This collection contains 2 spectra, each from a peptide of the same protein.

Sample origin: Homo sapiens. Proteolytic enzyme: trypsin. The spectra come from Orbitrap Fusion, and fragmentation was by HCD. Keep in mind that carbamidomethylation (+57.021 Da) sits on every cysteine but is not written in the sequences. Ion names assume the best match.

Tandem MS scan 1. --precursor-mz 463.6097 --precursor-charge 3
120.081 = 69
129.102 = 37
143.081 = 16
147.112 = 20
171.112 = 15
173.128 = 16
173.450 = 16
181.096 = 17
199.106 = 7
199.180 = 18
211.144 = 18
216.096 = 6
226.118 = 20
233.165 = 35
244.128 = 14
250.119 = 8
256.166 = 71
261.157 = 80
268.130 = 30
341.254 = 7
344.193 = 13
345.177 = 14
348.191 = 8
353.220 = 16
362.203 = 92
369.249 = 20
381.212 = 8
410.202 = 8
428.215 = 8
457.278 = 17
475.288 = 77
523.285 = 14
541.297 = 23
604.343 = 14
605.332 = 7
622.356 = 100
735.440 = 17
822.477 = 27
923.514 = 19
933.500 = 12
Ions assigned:
  622.356 y5
  362.203 y3
  261.157 y2
  475.288 y4
  256.166 b3
  120.081 imm(F)
  129.102 y1-18
  822.477 y7
  147.112 y1
  369.249 b4
  923.514 y8
  211.144 int. LP
  457.278 y4-18
  735.440 y6
  181.096 int. PT-18
  143.081 b2
  171.112 int. PT-28
  345.177 y3-17
  604.343 y5-18
  244.128 y2-17
  344.193 y3-18
  348.191 int. SIF
  199.106 int. PT
  341.254 a4
  605.332 y5-17
  216.096 int. TN
Ranking:
#1 AAILPTSIFLTNK (99%)

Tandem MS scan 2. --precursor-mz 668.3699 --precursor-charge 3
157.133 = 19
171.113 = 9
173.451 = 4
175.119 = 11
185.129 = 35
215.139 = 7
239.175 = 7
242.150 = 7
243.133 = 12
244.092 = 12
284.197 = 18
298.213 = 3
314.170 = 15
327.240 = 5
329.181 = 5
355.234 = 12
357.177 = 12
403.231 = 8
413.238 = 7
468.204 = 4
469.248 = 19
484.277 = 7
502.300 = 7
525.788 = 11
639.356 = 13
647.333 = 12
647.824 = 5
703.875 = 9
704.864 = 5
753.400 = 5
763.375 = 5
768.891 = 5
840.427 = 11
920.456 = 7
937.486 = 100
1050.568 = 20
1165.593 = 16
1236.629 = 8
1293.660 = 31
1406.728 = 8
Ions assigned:
  937.486 y8
  185.129 b2
  1293.660 y12
  1050.568 y9
  469.248 y8^2+
  157.133 a2
  284.197 b3
  1165.593 y10
  314.170 int. ALE
  639.356 y5
  244.092 int. GAD
  647.333 y12^2+
  357.177 int. IGAD
  243.133 int. LE
  355.234 b4
  175.119 y1
  840.427 y7
  525.788 y9^2+
  171.113 int. AV
  703.875 y13^2+
  403.231 y3
  1406.728 y13
  1236.629 y11
  502.300 y4
  242.150 int. AVA
  920.456 y8-17
  413.238 int. VALE
  215.139 int. LE-28
  753.400 y6
  327.240 a4
Ranking:
#1 IAVALEIGADLPSNHVIDR (99%)

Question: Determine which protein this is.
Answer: Protein arginine N-methyltransferase 5 (PRMT5, O14744).

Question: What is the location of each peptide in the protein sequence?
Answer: IAVALEIGADLPSNHVIDR (202-220), AAILPTSIFLTNK (228-240).

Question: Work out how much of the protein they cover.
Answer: covered=32; length=637 residues; coverage=5%